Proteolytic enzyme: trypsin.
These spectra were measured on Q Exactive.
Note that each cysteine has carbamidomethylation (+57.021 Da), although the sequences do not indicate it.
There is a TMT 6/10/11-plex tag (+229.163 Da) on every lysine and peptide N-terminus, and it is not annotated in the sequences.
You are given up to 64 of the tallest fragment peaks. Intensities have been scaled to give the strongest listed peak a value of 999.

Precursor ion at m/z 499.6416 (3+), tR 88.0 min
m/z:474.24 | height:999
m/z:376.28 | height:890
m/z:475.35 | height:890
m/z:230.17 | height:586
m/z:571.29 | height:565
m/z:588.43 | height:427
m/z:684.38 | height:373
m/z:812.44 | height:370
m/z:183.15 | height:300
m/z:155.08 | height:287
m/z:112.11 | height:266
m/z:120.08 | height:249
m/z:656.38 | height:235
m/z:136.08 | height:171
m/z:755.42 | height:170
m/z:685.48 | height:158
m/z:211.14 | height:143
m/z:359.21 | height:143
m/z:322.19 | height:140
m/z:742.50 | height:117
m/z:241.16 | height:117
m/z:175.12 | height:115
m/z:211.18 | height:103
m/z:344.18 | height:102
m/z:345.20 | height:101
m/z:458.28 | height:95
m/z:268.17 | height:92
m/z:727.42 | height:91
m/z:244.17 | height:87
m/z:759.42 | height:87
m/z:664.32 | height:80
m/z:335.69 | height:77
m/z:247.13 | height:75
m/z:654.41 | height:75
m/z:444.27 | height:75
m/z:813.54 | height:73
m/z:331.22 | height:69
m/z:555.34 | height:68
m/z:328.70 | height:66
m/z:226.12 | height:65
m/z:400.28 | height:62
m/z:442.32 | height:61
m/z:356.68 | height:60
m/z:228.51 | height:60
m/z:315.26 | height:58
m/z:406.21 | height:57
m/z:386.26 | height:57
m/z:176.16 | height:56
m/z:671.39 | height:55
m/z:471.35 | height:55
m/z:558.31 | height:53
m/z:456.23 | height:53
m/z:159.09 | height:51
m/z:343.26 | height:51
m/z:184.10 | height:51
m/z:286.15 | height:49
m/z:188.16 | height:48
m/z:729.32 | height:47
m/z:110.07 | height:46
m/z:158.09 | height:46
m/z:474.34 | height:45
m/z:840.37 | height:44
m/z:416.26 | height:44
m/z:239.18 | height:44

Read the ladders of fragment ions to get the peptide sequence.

The neutral mass is 1495.903 Da for the 3+ precursor at m/z 499.6416.

y ladder as read from the C-terminus, with water plus a proton (19.018) as the base:
y1 376.28: +357.26 = K(+229.16)
y2 475.35: +99.07 = V
y3 588.43: +113.08 = L/I
y4 685.48: +97.05 = P
y5 742.50: +57.02 = G
y6 813.54: +71.04 = A
From the last y ion to the whole peptide (MH+): 683.37 = a gap, left open

Reading the b ions from the N-terminus, with a proton (1.007) as the start:
b1 359.21: +358.20 = E with the terminal +229.16
b2 474.24: +115.03 = D
b3 571.29: +97.05 = P
b4 684.38: +113.09 = L/I
b5 755.42: +71.04 = A
b6 812.44: +57.02 = G

EDPIAGPLVK matches; calculated mass 1495.902 Da. Caveat: nothing in these steps tells L from I.

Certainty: 99%
Identified fragments: 155.08 int GP; 183.15 int PI-CO; 211.14 int PI; 226.12 int AGP; 230.17 intact tag; 268.17 int GPL; 331.22 a1+; 359.21 b1+; 376.28 y1+; 456.23 b2-H2O+; 474.24 b2+; 475.35 y2+; 571.29 b3+; 588.43 y3+; 656.38 a4+; 684.38 b4+; 685.48 y4+; 727.42 a5+; 742.50 y5+; 755.42 b5+; 812.44 b6+; 813.54 y6+